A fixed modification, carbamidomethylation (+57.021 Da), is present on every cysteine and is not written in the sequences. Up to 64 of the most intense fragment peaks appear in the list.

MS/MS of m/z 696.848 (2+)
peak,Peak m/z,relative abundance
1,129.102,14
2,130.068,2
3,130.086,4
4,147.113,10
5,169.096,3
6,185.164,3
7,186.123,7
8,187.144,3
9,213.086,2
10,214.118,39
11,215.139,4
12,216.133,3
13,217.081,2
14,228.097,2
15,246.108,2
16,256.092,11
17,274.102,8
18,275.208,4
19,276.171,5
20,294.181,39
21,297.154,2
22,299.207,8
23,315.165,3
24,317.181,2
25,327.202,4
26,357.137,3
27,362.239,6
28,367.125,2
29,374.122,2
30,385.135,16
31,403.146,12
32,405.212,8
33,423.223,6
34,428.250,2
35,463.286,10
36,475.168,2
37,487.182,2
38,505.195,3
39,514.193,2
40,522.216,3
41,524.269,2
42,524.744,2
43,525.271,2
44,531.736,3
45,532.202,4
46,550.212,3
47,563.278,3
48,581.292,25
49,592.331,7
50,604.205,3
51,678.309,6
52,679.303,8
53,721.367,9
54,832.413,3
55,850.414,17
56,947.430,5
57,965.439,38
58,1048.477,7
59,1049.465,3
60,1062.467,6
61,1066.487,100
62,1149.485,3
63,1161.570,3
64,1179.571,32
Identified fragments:
  147.113 y1 +K
  275.208 y2 +K
  362.239 y3 +S
  463.286 y4 +T
  592.331 y5 +E
  721.367 y6 +E
  850.414 y7 +E
  965.439 y8 +D
  1066.487 y9 +T
  1179.571 y10 +I
  214.118 b3 +GGV
  327.202 b4 +I
  428.250 b5 +T
  129.102 y1-H2O
  130.086 y1-NH3
  947.430 y8-H2O
  1048.477 y9-H2O
  1049.465 y9-NH3
  524.744 y9-H2O²⁺
  1161.570 y10-H2O
  525.271 b6-H2O
  186.123 a3
  299.207 a4
  187.144 IT-CO internal
  215.139 IT internal
  216.133 SK internal
  217.081 TD internal
  317.181 TSK internal
  374.122 DEE internal
  475.168 TDEE internal
Proposed peptides:
* GGVITDEEETSKK [almost certain]
PTMs: none; Monoisotopic mass: 1391.6780 Da; Share of listed intensity explained: 63%; Bond coverage: 10 of 12; Precursor neutral mass: 1391.681 Da; Residues whose order the peaks leave open: G1-V3

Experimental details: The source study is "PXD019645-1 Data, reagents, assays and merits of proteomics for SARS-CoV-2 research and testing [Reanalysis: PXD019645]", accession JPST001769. Enzymatic digestion was performed using trypsin. What were the spectra measured on? Orbitrap Fusion Lumos.